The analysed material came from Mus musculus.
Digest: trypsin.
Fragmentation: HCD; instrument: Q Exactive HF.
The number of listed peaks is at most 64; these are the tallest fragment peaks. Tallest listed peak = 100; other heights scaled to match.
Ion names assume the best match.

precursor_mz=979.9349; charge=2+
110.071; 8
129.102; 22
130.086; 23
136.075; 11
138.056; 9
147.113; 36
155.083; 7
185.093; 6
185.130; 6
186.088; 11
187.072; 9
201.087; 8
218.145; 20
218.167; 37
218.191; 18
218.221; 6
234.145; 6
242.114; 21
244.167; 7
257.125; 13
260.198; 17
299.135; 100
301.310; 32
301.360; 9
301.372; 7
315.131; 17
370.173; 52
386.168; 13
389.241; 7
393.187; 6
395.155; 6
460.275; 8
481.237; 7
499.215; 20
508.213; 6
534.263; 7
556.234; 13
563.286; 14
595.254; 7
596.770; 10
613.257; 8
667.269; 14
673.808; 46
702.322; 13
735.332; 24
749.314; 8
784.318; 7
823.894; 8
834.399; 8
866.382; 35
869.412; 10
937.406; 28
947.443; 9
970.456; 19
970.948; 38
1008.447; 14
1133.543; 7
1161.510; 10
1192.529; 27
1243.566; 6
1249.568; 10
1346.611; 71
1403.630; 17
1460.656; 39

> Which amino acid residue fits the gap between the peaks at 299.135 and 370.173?
That is a gap of 71.038, so it matches alanine (A) (residue mass 71.037).

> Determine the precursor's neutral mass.
Computed: 1957.855 Da. Method: (m/z − 1.00728) × 2.

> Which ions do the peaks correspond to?
| m/z | ion |
|---|---|
| 147.11 | y1 +K |
| 260.20 | y2 +I |
| 389.24 | y3 +E |
| 460.28 | y4 +A |
| 563.29 | y5 +C |
| 735.33 | y7 +GD |
| 866.38 | y8 +M |
| 937.41 | y9 +A |
| 1008.45 | y10 +A |
| 1192.53 | y12 +PS |
| 596.77 | y12²⁺ |
| 1249.57 | y13 +G |
| 1346.61 | y14 +P |
| 673.81 | y14²⁺ |
| 1403.63 | y15 +G |
| 702.32 | y15²⁺ |
| 1460.66 | y16 +G |
| 185.09 | b2 +[+42.0106]-AA |
| 242.11 | b3 +G |
| 299.14 | b4 +G |
| 370.17 | b5 +A |
| 499.22 | b6 +E |
| 556.23 | b7 +G |
| 613.26 | b8 +G |
| 129.10 | y1-H2O |
| 130.09 | y1-NH3 |
| 595.25 | b8-H2O |
| 749.31 | b10-H2O |
| 155.08 | int(GP) |
| 186.09 | int(AGG) |
| 187.07 | int(EG) |
| 201.09 | int(AE) |
| 257.13 | int(AGGA) |
| 315.13 | int(GGAE) |
| 481.24 | int(PGPSAA) |

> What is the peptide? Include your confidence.
[+42.0106]-AAGGAEGGPGPSAAMGDCAEIK
Assignment confidence: 0.99

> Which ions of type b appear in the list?
b2, b3, b4, b5, b6, b7 and b8.

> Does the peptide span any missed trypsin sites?
No site was missed.